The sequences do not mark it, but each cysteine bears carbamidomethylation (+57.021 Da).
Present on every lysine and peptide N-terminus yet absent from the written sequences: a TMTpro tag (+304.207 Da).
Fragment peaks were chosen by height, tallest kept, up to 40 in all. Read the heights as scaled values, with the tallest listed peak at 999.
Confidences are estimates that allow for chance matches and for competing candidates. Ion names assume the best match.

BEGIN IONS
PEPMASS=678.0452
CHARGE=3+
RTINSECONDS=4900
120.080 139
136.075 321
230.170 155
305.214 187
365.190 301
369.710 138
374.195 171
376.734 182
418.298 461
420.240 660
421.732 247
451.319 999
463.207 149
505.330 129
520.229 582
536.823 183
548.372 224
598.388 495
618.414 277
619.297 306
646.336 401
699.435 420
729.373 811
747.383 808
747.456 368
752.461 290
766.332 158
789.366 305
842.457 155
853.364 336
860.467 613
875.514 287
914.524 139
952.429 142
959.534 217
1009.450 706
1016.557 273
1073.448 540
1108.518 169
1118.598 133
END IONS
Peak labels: 451.32 is y1, 598.39 is y2, 699.44 is y3, 914.52 is y5, 418.30 is b1, 505.33 is b2, 618.41 is b3, 747.46 is b4, 875.51 is b5, 1118.60 is b7, 1016.56 is p^2, 120.08 is immonium F, 305.21 is intact tag
ID: ISLEQNESQTFK, confident, 99%
Modified residues: only the fixed ones
Chemical formula: C77[13C]14H148N18[15N]4O29
Share of listed intensity explained: 32%
Bonds covered: 9 of 11
Taxon: Homo sapiens
Observed mass: 2031.114 Da

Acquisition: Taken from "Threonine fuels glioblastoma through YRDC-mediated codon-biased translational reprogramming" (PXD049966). Organism: Homo sapiens. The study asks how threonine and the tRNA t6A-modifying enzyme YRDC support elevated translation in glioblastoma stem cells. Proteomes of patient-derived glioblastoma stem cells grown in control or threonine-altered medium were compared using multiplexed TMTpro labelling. Sample conditions: strain: GSC456; material: glioblastoma stem cells; health: glioblastoma; fraction: 04. Peptides were generated by digestion with trypsin. The fragmentation method was HCD, and the measurements were made on Orbitrap Fusion Lumos.